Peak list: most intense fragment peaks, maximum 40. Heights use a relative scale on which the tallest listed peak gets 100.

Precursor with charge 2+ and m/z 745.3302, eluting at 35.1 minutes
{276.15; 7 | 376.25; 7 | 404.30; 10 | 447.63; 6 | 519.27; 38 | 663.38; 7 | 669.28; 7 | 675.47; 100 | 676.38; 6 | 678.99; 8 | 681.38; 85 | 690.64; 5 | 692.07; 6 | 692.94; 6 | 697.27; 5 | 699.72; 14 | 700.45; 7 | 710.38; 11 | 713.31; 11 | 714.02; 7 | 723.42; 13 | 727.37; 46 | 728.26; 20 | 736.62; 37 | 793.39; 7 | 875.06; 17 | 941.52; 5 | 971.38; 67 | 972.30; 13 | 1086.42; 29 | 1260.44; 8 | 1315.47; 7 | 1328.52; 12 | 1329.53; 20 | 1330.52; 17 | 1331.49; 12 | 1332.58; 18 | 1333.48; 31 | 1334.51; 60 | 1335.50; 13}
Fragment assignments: a_1 at 376.25, b_1 at 404.30, b_2 at 519.27, y_5 at 697.27, precursor-H2O++ at 736.62, y_7 at 971.38, y_7 iso1 at 972.30, y_8 at 1086.42, b_8 at 1315.47
Putative peptide: (+304.21)-VDC(+57.02)NTC(+57.02)TC(+57.02)R - 99%
Mods: a TMTpro tag on the N-terminus, carbamidomethylation on C3, carbamidomethylation on C6 and carbamidomethylation on C8
Formula: C50[13C]7H97N17[15N]2O21S3
Precursor error: +1.0 ppm
Share of listed intensity explained: 26%
Backbone bonds with an ion: 4 of 8
Observed mass: 1488.646 Da
Residues the ladder does not order: C3-N4, T5-C8

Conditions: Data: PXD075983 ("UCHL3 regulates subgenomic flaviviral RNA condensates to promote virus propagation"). Taxon: Homo sapiens. Conditions of this sample: strain: HEK293; material: streptavidin pulldown of cell lysate; extract: biotinylated proteins (BASU proximity labelling, streptavidin enrichment); mixed conditions: ZIKV sfRNA-BoxB or control RNA motif, Zika virus or mock infection. The sample was digested using trypsin. MS2 spectra: CID, acquired on Q Exactive HF. Fragments were measured at unit resolution, so match them within 0.5 m/z.